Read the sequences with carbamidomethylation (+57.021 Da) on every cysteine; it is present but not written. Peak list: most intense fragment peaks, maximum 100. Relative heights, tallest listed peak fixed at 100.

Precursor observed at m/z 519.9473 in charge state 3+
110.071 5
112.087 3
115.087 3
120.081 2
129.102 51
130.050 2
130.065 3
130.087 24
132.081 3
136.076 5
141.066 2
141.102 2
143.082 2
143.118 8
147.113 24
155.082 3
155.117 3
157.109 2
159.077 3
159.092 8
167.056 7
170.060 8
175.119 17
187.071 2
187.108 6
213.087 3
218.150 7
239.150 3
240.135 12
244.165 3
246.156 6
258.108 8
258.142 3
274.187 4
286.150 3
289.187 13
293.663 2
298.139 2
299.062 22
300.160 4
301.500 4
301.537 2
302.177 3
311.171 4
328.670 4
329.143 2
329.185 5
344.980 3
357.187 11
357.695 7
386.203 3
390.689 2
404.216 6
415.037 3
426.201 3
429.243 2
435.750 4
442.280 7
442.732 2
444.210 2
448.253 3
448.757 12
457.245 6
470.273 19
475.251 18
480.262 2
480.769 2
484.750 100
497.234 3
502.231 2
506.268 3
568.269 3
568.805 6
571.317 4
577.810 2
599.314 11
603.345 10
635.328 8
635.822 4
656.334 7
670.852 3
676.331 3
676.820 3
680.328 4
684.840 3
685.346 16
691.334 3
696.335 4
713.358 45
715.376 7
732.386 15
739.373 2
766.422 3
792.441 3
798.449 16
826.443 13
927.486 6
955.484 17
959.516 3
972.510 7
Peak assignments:
147.113  y1 +K
218.150  y2 +A
289.187  y3 +A
404.216  y4 +D
475.251  y5 +A
603.345  y6 +K
302.177  y6(2+)
732.386  y7 +E
959.516  y10 +GGI
480.262  y10(2+)
286.150  b2 +RE
357.187  b3 +A
470.273  b4 +I
599.314  b5 +E
300.160  b5(2+)
656.334  b6 +G
328.670  b6(2+)
713.358  b7 +G
826.443  b8 +I
955.484  b9 +E
577.810  b11(2+) +KA
635.328  b12(2+) +D
670.852  b13(2+) +A
129.102  y1-H2O
130.087  y1-NH3
386.203  y4-H2O
457.245  y5-H2O
293.663  y6-NH3(2+)
357.695  y7-H2O(2+)
696.335  b7-NH3
568.805  b11-H2O(2+)
442.280  a4
571.317  a5
798.449  a8
927.486  a9
258.108  internal ADA
329.143  internal ADAA
444.210  internal EKAD
112.087  immonium R-NH3
Ranked matches: {"REAIEGGIEKADAAK": "99%"}
Mods: none; Molecular formula: C65H112N20O24; Calculated monoisotopic mass: 1556.8158 Da; Share of listed intensity explained: 52%; Bonds covered: 13 of 14; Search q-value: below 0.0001; Protein's organism: Streptomyces peucetius; Precursor neutral mass: 1556.820 Da; Order not fixed by the main ion series: R1-E2

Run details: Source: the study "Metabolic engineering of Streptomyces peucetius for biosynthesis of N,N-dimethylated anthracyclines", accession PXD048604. The sample was sourced from Streptomyces peucetius subsp. caesius. Digestion was done with trypsin. Which instrument and fragmentation? Q Exactive HF and HCD.